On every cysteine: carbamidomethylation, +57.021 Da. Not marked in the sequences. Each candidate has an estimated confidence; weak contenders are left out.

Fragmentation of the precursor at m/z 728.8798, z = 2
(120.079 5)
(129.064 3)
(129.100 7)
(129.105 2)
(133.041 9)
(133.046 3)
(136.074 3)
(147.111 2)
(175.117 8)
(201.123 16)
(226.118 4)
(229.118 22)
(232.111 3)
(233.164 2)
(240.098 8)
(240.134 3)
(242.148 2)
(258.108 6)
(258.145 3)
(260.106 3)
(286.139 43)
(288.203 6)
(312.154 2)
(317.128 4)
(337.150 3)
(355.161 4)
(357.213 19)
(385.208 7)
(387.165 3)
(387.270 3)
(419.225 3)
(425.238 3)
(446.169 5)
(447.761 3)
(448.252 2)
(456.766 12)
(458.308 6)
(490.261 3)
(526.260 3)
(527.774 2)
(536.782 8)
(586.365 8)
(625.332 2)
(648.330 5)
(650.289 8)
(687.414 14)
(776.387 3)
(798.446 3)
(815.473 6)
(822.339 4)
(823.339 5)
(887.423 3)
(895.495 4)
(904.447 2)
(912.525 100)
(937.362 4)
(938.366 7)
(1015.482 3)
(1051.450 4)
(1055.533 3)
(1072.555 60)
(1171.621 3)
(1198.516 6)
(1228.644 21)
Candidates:
1. VEGVCPQTQAVLR - confident
Mods: only the fixed ones; Backbone bonds with an ion: 11 of 12; Observed mass: 1455.745 Da; Residues the ladder does not order: V1-E2
Marked peaks:
(120.079 5) unknown
(129.064 3) unknown
(129.100 7) unknown
(129.105 2) unknown
(133.041 9) C(cam) immonium
(133.046 3) unknown
(136.074 3) unknown
(147.111 2) unknown
(175.117 8) y1
(201.123 16) a2
(226.118 4) int. PQ
(229.118 22) b2
(232.111 3) int. VC-28
(233.164 2) unknown
(240.098 8) unknown
(240.134 3) unknown
(242.148 2) unknown
(258.108 6) unknown
(258.145 3) a3
(260.106 3) int. VC
(286.139 43) b3
(288.203 6) y2
(312.154 2) unknown
(317.128 4) int. GVC
(337.150 3) unknown
(355.161 4) unknown
(357.213 19) a4
(385.208 7) b4
(387.165 3) unknown
(387.270 3) y3
(419.225 3) unknown
(425.238 3) unknown
(446.169 5) int. EGVC
(447.761 3) y8-18^2
(448.252 2) y8-17^2
(456.766 12) y8^2
(458.308 6) y4
(490.261 3) unknown
(526.260 3) int. PQTQA
(527.774 2) y9-18^2
(536.782 8) y9^2
(586.365 8) y5
(625.332 2) int. PQTQAV
(648.330 5) unknown
(650.289 8) unknown
(687.414 14) y6
(776.387 3) unknown
(798.446 3) y7-17
(815.473 6) y7
(822.339 4) unknown
(823.339 5) unknown
(887.423 3) unknown
(895.495 4) y8-17
(904.447 2) unknown
(912.525 100) y8
(937.362 4) unknown
(938.366 7) unknown
(1015.482 3) unknown
(1051.450 4) unknown
(1055.533 3) y9-17
(1072.555 60) y9
(1171.621 3) y10
(1198.516 6) unknown
(1228.644 21) y11

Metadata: Derived from Homo sapiens. Experimental condition: clinical group: histologically normal; time: adult; material: B cells; extract: basic reversed-phase peptide fractionation; method: basic reversed-phase fractionation, LTQ Orbitrap Elite; fraction: 03. Fragmented using HCD.